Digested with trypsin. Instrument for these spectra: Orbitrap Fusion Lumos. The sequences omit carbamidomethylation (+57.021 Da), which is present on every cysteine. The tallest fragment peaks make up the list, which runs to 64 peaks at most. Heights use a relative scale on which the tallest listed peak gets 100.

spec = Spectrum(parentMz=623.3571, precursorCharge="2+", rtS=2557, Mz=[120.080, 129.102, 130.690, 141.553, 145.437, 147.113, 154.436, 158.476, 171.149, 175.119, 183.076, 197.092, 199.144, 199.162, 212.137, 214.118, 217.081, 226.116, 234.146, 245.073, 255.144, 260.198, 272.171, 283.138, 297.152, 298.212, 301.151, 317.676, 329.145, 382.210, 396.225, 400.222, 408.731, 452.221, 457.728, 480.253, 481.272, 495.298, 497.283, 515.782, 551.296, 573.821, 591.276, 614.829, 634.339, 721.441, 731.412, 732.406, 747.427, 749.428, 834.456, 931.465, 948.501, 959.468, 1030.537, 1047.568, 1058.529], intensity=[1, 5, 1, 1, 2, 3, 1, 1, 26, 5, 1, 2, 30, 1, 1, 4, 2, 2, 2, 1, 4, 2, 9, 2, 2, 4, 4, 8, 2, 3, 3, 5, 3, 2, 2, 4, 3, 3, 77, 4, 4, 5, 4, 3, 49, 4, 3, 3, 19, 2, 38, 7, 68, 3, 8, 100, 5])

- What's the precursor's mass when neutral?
  1244.700 Da, from (m/z − 1.00728) × 2.

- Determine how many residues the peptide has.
  The peptide has 11 residues.

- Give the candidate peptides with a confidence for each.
  VVVNSLHPQPR - firm, 99%

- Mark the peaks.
  y9: 1047.568
y4: 497.283
y8: 948.501
y5: 634.339
y7: 834.456
b2: 199.144
a2: 171.149
y6: 747.427
y2: 272.171
y5++: 317.676
y9-NH3: 1030.537
y8-NH3: 931.465
y10++: 573.821
y1: 175.119
internal-VVNS: 400.222
y4-NH3: 480.253
y2-NH3: 255.144
internal-VNS: 301.151
b3: 298.212
internal-VN: 214.118
b5-H2O: 481.272
b7-H2O: 731.412
y7-H2O++: 408.731
b7-NH3: 732.406
b7: 749.428
internal-VNS-H2O: 283.138
internal-PQ: 226.116
internal-NSLH: 452.221

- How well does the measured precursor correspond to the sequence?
  The calculated m/z equals 623.3568; accordingly, the error equals +0.6 ppm.

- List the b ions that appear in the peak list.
  b2, b3 and b7.